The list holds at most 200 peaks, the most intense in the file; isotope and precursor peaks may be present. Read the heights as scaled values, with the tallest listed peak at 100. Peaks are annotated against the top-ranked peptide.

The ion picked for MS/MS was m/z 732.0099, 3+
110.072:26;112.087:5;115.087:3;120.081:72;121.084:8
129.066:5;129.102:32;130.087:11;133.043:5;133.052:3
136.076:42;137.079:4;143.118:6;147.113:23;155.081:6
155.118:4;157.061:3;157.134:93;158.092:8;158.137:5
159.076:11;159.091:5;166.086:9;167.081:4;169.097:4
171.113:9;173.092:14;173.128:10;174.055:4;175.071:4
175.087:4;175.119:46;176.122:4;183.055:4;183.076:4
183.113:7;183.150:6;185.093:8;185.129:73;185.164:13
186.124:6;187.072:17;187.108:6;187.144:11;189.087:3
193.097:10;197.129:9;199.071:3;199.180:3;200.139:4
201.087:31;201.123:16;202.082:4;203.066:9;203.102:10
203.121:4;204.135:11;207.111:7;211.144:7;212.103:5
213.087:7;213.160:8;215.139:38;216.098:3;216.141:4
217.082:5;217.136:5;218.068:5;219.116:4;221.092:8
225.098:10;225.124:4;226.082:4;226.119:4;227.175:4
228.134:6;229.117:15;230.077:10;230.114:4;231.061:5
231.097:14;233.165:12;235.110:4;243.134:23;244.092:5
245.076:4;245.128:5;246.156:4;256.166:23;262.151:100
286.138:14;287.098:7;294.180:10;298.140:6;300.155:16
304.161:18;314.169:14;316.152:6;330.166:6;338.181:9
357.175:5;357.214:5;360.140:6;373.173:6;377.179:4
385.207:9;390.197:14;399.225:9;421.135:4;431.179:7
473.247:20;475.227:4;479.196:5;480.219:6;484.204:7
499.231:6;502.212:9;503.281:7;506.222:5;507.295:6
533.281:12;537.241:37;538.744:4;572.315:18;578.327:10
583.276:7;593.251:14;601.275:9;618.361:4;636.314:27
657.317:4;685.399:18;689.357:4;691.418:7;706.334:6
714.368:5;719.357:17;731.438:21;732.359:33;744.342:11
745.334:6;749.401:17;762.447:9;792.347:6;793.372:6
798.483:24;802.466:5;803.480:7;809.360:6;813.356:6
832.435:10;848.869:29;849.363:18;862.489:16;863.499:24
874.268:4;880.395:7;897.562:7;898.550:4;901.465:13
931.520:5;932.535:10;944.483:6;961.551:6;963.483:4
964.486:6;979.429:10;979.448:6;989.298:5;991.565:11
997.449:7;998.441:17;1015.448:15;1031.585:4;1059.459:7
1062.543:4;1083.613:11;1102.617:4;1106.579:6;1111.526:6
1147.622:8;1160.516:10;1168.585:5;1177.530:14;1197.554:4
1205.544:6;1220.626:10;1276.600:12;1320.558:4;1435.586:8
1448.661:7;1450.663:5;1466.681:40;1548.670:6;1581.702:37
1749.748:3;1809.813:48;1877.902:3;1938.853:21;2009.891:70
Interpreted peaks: 175.119: y1; 262.151: y2; 377.179: y3; 533.281: y4; 538.744: y9 2+; 1177.530: y10; 1276.600: y11; 1466.681: y12; 1581.702: y13; 848.869: y14 2+; 1809.813: y15; 1938.853: y16; 2009.891: y17; 185.129: b2; 256.166: b3; 385.207: b4; 158.092: y1-NH3; 245.128: y2-NH3; 744.342: y6-H2O; 1059.459: y9-NH3; 1160.516: y10-NH3; 1448.661: y12-H2O; 157.134: a2; 357.214: a4; 212.103: int(TGA-H2O); 230.114: int(TGA); 314.169: int(LAE); 421.135: int(DDW[+3.9949]); 506.222: int(DW[+3.9949]VT); 112.087: imm R-NH3; 159.091: imm W; 158.137: a2 13C; 176.122: y1 13C; 849.363: y14 2+ 13C
Best hit: ALAELDDW[+3.9949]VTGAWNDRDSR - 0.85
Modifications: oxidation to kynurenine on W8 | Elemental formula: C93H140N28O34 | Precursor error: -0.4 ppm | Cleavages seen: 13 of 18 | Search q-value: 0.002

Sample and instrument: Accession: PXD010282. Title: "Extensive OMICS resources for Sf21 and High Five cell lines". Species in the dataset: Spodoptera frugiperda and Trichoplusia ni. Protein digestion was performed with trypsin. The software merged each recognised isotope cluster into one peak at charge 1.